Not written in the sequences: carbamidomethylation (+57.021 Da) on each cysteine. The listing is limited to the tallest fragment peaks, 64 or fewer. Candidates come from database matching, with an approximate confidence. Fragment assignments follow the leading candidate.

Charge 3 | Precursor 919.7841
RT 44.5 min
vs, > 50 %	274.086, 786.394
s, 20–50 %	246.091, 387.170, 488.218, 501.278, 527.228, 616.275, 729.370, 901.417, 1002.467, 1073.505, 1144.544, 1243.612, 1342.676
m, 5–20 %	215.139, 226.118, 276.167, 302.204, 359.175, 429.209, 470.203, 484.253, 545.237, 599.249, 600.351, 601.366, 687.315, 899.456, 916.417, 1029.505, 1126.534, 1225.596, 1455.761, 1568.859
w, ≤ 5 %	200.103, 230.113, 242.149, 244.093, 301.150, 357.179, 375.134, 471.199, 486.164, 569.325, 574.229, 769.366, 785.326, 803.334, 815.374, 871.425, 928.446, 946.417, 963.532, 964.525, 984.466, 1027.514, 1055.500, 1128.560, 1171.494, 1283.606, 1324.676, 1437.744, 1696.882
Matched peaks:
| m/z | ion |
|---|---|
| 276.167 | y2 +TR |
| 501.278 | y4 +PQ |
| 729.370 | y6 +PM |
| 786.394 | y7 +G |
| 901.417 | y8 +D |
| 1002.467 | y9 +T |
| 1073.505 | y10 +A |
| 1144.544 | y11 +A |
| 1243.612 | y12 +V |
| 1342.676 | y13 +V |
| 1455.761 | y14 +L |
| 1568.859 | y15 +I |
| 274.086 | b2 +[+27.9949]-NM |
| 387.170 | b3 +I |
| 488.218 | b4 +T |
| 545.237 | b5 +G |
| 616.275 | b6 +A |
| 687.315 | b7 +A |
| 815.374 | b8 +Q |
| 946.417 | b9 +M |
| 484.253 | y4-NH3 |
| 769.366 | y7-NH3 |
| 984.466 | y9-H2O |
| 1055.500 | y10-H2O |
| 1126.534 | y11-H2O |
| 1225.596 | y12-H2O |
| 1324.676 | y13-H2O |
| 1437.744 | y14-H2O |
| 1027.514 | y20-NH3++ |
| 470.203 | b4-H2O |
| 527.228 | b5-H2O |
| 599.249 | b6-NH3 |
| 1171.494 | b12-H2O |
| 246.091 | a2 |
| 359.175 | a3 |
| 200.103 | int. AQ |
| 215.139 | int. IT |
| 226.118 | int. PQ |
| 230.113 | int. QT |
| 242.149 | int. GAI |
| 244.093 | int. DGA |
| 301.150 | int. TGAA |
| 357.179 | int. DGAI |
| 375.134 | int. QMD |
Peptide candidates: {"[+27.9949]-NMITGAAQMDGAILVVAATDGPMPQTR": "high"}
Modifications: formylation on the N-terminus
Matched intensity: 88%
Bond coverage: 20 of 26
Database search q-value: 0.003
Order not shown by the fragments: N1-M2, D10-A12, P22-M23, P24-Q25, T26-R27

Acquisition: Protease used: trypsin. Note that the data were acquired on Q Exactive HF with HCD fragmentation.